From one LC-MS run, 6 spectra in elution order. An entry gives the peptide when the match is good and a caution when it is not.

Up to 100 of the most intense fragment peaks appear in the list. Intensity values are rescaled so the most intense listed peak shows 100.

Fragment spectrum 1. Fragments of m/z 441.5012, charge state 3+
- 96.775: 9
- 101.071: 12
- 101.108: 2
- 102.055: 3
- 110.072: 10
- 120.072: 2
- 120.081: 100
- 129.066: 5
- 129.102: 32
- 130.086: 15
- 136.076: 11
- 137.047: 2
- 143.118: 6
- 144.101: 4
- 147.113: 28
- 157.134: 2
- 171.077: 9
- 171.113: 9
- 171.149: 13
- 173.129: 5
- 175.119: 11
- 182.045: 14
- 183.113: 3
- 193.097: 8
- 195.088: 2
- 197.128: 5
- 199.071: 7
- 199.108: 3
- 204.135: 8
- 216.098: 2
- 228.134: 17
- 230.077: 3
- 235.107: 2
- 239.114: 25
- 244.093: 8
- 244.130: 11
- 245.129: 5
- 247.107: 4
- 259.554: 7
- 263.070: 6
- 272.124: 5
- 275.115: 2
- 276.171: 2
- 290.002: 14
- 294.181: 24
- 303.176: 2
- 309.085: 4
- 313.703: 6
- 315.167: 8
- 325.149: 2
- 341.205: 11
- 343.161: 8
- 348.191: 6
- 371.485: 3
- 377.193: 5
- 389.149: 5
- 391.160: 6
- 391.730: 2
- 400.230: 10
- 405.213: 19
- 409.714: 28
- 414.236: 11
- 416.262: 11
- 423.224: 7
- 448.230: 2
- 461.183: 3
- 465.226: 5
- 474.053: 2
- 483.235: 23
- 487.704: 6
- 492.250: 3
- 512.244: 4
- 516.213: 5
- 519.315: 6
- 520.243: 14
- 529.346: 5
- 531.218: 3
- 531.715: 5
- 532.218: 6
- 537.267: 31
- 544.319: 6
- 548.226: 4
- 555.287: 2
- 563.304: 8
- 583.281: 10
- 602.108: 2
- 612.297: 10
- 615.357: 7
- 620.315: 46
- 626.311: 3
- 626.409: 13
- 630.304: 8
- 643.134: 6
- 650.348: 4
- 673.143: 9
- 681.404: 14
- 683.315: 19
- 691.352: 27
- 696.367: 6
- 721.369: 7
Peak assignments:
147.113	y1 +K
294.181	y2 +F
423.224	y3 +E
537.267	y4 +N
650.348	y5 +L
474.053	b4
602.108	b5 +Q
673.143	b6 +A
129.102	y1-H2O
130.086	y1-NH3
276.171	y2-H2O
405.213	y3-H2O
520.243	y4-NH3
391.160	int(NEF)
101.071	imm. Q
101.108	imm. K
102.055	imm. E
120.081	imm. F
Possible sequences:
1) DM(+15.99)SAQALNEFK + an iron(III) ion in place of three protons (+52.911 Da) (site open) (confidence 90%)

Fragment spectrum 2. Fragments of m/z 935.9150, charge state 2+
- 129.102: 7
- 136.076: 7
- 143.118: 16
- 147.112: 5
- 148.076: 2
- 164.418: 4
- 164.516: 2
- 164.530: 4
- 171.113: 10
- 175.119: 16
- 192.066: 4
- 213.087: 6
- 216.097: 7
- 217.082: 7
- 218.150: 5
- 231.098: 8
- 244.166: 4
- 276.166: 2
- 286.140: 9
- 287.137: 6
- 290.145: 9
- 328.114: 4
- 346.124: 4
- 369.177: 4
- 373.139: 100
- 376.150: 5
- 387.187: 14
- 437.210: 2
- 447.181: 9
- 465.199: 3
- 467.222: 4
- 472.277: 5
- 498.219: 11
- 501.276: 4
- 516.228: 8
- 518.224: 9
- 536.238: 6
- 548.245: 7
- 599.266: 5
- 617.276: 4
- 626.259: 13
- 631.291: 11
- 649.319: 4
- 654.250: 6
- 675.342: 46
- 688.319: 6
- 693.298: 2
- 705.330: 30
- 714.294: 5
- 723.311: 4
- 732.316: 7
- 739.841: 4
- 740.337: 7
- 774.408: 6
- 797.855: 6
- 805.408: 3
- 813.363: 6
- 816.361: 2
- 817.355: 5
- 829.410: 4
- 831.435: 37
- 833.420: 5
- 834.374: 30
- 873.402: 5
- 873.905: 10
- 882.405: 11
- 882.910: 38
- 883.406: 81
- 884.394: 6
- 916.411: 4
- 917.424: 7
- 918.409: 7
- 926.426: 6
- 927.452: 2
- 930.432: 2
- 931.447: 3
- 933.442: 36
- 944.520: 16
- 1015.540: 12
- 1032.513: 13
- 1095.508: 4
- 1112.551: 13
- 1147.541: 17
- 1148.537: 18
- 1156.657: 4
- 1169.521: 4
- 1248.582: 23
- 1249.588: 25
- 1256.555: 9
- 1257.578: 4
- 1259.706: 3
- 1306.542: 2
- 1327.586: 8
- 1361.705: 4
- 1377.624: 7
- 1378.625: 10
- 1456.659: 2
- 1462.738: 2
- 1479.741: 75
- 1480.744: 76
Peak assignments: no ion series assigned
Possible sequences: unidentified

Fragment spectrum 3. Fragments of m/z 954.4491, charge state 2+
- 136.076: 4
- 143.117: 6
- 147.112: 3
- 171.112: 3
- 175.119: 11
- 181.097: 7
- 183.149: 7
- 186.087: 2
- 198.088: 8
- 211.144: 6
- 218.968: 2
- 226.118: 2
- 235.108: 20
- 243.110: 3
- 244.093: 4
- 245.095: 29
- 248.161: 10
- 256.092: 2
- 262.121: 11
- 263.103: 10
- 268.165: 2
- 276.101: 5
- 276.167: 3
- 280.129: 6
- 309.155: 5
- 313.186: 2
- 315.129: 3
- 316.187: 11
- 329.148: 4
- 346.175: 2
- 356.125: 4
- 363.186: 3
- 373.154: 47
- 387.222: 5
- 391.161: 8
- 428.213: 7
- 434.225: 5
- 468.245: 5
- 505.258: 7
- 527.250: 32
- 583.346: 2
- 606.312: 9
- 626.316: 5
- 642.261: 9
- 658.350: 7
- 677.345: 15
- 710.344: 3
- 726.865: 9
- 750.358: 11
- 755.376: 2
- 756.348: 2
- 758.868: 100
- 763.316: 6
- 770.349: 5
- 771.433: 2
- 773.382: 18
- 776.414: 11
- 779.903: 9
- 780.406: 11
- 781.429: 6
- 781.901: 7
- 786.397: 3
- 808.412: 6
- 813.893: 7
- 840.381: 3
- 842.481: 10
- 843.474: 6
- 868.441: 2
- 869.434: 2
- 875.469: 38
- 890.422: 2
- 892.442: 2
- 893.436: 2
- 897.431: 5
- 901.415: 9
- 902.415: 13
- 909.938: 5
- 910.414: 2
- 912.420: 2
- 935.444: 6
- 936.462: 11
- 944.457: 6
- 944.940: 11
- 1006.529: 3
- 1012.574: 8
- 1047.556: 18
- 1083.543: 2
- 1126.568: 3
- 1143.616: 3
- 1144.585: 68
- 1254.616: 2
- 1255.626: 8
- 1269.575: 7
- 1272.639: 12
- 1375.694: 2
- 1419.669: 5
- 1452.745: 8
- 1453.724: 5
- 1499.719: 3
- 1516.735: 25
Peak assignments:
147.112	y1 +K
248.161	y2 +T
363.186	y3 +D
434.225	y4 +A
505.258	y5 +A
606.312	y6 +T
677.345	y7 +A
776.414	y8 +V
1144.585	y12
1272.639	y13 +Q
1419.669	y14 +M(+15.99)
710.344	y14++
1516.735	y15 +P
758.868	y15++
263.103	b2 +DF
391.161	b3 +Q
763.316	b6 +PM(+15.99)Q
1126.568	y12-H2O
1254.616	y13-H2O
1255.626	y13-NH3
1499.719	y15-NH3
726.865	y15-CH4SO++
750.358	y15-NH3++
813.893	y16-H2O++
245.095	b2-H2O
373.154	b3-H2O
235.108	a2
944.940	precursor-H2O++
143.117	int(VA-CO)
171.112	int(VA)
226.118	int(QP)
276.101	int(M(+15.99)Q)
468.245	int(PGDVV)
Possible sequences:
1) DFQPM(+15.99)QPGDVVATAADTK picked at isotope +1 (confidence 99%)

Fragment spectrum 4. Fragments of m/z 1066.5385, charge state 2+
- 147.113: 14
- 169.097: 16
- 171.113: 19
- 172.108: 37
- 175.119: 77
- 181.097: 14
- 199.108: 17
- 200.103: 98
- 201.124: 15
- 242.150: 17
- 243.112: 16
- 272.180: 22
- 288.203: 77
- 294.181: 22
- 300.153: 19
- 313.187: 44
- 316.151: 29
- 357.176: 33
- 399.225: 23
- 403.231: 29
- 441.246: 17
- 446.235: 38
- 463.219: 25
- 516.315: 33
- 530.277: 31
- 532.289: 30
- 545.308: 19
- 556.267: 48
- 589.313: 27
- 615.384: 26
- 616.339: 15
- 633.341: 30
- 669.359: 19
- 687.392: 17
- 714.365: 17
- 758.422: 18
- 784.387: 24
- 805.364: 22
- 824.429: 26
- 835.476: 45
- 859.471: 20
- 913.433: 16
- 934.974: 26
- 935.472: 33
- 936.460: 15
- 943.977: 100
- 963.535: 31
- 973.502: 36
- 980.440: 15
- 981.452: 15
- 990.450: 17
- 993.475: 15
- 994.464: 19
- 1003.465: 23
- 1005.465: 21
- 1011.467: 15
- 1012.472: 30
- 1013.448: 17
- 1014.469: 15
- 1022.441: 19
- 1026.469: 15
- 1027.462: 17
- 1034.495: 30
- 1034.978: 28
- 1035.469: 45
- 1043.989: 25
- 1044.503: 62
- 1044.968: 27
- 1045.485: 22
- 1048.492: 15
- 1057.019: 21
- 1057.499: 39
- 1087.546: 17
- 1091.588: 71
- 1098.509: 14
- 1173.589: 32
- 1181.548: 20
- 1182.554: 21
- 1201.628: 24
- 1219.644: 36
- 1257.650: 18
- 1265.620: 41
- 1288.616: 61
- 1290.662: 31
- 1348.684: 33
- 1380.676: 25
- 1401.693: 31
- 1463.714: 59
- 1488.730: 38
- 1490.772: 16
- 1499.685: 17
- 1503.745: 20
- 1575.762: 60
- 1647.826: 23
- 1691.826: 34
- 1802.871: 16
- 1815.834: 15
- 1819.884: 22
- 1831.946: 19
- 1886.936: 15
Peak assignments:
175.119	y1 +R
288.203	y2 +L
403.231	y3 +D
516.315	y4 +L
615.384	y5 +V
835.476	y7 +GY
963.535	y8 +Q
1091.588	y10 +GA
1219.644	y11 +Q
1348.684	y12 +E
1463.714	y13 +D
1691.826	y15 +DL
1819.884	y16 +Q
200.103	b2 +(+57.02)-AA
313.187	b3 +I
441.246	b4 +Q
669.359	b6 +DL
784.387	b7 +D
913.433	b8 +E
1098.509	b10 +QG
1201.628	y11-H2O
1802.871	y16-NH3
1499.685	b14-H2O
172.108	a2
357.176	int(IQD)
Possible sequences:
1) (+57.02)-AAIQDLDEQGAQGYVLDLR (confidence 75%)

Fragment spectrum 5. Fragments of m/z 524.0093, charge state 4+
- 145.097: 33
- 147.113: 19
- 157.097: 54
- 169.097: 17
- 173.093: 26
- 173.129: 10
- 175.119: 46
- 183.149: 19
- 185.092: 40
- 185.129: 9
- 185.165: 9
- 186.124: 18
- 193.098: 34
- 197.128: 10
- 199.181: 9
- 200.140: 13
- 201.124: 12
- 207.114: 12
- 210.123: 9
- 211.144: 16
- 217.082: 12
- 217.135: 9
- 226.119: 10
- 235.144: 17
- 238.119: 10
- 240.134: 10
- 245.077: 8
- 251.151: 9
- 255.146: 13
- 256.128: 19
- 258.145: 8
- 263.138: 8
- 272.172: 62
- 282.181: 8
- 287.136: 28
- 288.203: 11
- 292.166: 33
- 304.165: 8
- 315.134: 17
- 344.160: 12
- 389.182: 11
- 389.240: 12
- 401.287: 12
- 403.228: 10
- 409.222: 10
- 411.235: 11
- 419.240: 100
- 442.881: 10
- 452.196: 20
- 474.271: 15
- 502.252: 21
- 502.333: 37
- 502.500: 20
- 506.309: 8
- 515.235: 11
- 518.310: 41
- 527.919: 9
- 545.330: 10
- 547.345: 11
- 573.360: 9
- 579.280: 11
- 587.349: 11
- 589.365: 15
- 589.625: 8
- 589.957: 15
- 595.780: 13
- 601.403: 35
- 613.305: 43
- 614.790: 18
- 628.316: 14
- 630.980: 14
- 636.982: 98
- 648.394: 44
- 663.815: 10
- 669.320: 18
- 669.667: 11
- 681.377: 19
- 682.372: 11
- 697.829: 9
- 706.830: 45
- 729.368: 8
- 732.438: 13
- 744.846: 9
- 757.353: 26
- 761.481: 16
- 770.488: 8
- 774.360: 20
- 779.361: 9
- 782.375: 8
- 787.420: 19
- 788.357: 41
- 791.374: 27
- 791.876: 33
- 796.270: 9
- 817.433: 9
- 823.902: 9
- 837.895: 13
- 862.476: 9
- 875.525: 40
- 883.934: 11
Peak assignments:
175.119	y1 +R
272.172	y2 +P
419.240	y3 +F
210.123	y3++
518.310	y4 +V
681.377	y5 +Y
595.780	y10++
669.320	y11++ +F
791.374	y13++ +PF
883.934	y15++ +GK
589.625	y15+++
613.305	y16+++ +A
636.982	y17+++ +A
502.252	y18++++ +P
185.092	b2 +SP
256.128	b3 +A
706.830	b14++
788.357	b15++ +Y
837.895	b16++ +V
255.146	y2-NH3
782.375	y13-H2O++
238.119	b3-H2O
697.829	b14-H2O++
779.361	b15-H2O++
157.097	a2
169.097	int(PA)
186.124	int(GK)
235.144	int(YV-CO)
240.134	int(PAA)
263.138	int(YV)
502.500	y18++++ isotope
589.957	y15+++ isotope
791.876	y13++ isotope
Possible sequences:
1) SPAAGKPFFLVGSDYVFPR with a calcium ion in place of two protons (+37.947 Da) (unlocalised) (confidence 90%)

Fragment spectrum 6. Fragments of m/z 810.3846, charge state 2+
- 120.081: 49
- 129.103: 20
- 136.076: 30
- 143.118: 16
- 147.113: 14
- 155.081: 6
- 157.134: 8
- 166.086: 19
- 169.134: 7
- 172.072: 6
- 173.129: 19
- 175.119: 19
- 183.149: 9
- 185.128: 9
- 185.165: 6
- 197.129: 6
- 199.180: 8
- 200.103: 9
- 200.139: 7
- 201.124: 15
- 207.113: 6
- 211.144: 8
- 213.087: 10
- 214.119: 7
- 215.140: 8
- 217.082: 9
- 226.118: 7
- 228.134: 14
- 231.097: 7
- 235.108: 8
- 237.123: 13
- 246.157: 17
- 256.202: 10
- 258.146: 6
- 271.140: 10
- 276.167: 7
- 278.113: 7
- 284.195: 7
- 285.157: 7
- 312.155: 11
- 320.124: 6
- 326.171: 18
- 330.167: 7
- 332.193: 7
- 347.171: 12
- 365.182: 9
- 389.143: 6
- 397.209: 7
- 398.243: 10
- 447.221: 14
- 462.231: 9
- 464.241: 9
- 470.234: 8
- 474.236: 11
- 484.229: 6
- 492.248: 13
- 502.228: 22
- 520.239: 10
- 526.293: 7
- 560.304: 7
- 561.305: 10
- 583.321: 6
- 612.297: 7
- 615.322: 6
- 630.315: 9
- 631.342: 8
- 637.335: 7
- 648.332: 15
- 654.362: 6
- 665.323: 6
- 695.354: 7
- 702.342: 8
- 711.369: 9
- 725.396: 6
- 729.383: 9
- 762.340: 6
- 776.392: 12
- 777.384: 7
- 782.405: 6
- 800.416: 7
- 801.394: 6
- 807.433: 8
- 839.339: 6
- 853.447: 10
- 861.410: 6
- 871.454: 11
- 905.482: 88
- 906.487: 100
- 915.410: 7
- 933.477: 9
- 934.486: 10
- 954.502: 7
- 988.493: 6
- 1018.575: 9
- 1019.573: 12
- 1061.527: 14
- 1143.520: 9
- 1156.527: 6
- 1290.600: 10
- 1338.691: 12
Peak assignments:
147.113	y1 +K
464.241	y4 +PGY
665.323	y6 +SN
915.410	y8 +LD(+21.98)
1143.520	y10 +DL
1290.600	y11 +F
702.342	y12++ +L
217.082	b2 +DT
330.167	b3 +L
1156.527	b10
129.103	y1-H2O
447.221	y4-NH3
312.155	b3-H2O
800.416	b7-H2O
120.081	imm. F
136.076	imm. Y
Possible sequences:
1) DTLFDLLDSNPGYK, carrying a sodium ion in place of a proton (+21.982 Da) at an undetermined site (confidence 75%)

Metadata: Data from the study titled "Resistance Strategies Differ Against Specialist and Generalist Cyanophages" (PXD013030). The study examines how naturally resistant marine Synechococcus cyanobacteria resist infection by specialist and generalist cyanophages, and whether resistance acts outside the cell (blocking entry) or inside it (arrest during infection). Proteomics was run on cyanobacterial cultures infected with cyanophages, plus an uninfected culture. Recorded for this sample: organism: Synechococcus; treatment: cyanophage infection. Proteins were proteolysed with trypsin. How were the spectra acquired? On Q Exactive, using HCD.